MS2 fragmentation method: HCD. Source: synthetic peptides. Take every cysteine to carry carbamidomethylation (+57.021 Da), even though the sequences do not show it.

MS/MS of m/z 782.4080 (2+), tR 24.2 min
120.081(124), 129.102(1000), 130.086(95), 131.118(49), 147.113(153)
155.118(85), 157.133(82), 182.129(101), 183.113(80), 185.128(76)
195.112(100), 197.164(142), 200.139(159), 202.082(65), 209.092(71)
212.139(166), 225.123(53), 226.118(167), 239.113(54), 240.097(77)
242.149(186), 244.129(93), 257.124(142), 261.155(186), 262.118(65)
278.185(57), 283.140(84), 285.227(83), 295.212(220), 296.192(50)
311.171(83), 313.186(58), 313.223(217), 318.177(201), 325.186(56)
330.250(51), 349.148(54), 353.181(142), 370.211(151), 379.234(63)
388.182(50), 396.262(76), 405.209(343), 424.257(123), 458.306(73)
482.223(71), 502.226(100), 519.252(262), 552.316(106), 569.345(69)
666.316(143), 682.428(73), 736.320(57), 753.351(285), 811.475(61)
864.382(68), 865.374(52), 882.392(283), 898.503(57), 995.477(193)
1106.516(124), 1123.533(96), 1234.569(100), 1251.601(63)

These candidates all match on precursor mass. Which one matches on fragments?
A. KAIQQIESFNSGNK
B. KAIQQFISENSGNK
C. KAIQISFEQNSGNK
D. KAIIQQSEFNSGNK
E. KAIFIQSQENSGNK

A: KAIQQIESFNSGNK. b and y ions matched in the spectrum: 17 for A, 11 for B, 9 for C, 12 for D and 8 for E.

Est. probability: 99%
Explained peaks: y1+ +K (147.113), y2+ +N (261.155), y3+ +G (318.177), y4+ +S (405.209), y5+ +N (519.252), y6+ +F (666.316), y7+ +S (753.351), y8+ +E (882.392), y9+ +I (995.477), y10+ +Q (1123.533), y11+ +Q (1251.601), b2+ +KA (200.139), b3+ +I (313.223), b5+ +QQ (569.345), b6+ +I (682.428), b7+ +E (811.475), b8+ +S (898.503), y1-H2O+ (129.102), y1-NH3+ (130.086), y2-NH3+ (244.129), y4-NH3+ (388.182), y5-NH3+ (502.226), y7-NH3+ (736.320), y8-H2O+ (864.382), y8-NH3+ (865.374), y10-NH3+ (1106.516), y11-NH3+ (1234.569), b2-H2O+ (182.129), b2-NH3+ (183.113), b3-H2O+ (295.212), b4-NH3+ (424.257), b5-NH3+ (552.316), a3+ (285.227), int(AI-CO) (157.133), int(AI) (185.128), int(NS) (202.082), int(IQ) (242.149), int(QQ) (257.124), int(FN) (262.118), int(AIQ) (313.186), int(SFN) (349.148), int(IQQ) (370.211), immonium F (120.081)